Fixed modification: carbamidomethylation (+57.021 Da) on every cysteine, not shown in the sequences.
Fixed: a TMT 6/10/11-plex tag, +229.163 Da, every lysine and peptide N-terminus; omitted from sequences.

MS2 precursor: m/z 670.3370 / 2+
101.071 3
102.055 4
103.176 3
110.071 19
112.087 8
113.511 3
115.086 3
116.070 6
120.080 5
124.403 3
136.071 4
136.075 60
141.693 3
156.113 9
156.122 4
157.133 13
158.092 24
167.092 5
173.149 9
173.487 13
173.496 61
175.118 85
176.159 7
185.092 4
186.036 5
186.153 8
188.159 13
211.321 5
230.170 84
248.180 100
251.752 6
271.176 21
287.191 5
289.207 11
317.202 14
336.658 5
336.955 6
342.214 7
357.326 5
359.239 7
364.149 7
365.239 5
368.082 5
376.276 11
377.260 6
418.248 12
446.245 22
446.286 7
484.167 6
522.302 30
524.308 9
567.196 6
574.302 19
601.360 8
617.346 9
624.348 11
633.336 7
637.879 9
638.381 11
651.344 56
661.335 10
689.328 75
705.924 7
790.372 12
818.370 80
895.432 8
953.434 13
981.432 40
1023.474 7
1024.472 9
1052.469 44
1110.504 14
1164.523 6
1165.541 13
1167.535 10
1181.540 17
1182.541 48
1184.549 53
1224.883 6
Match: SEQDEYALR
ID confidence: almost certain
Calculated monoisotopic mass: 1338.6618 Da
Precursor error: -1.8 ppm
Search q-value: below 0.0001
Order not shown by the fragments: none
Fragment matches: 175.118 (y1), 359.239 (y3), 522.302 (y4), 651.344 (y5), 1023.474 (y8), 317.202 (b1), 446.245 (b2), 574.302 (b3), 689.328 (b4), 818.370 (b5), 981.432 (b6), 1052.469 (b7), 158.092 (y1-NH3), 271.176 (y2-NH3), 342.214 (y3-NH3), 633.336 (y5-H2O), 289.207 (a1), 418.248 (a2), 790.372 (a5), 953.434 (a6), 1024.472 (a7), 661.335 (precursor-H2O 2+), 364.149 (int(EYA)), 101.071 (imm Q), 102.055 (imm E), 112.087 (imm R-NH3), 136.075 (imm Y), 230.170 (intact tag)

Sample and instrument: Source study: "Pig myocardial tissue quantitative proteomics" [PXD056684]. The origin of the sample is Sus scrofa domesticus. Sample details: strain: Large White; material: myocardial tissue. Digested with trypsin. Fragmentation: HCD; instrument: Orbitrap Fusion.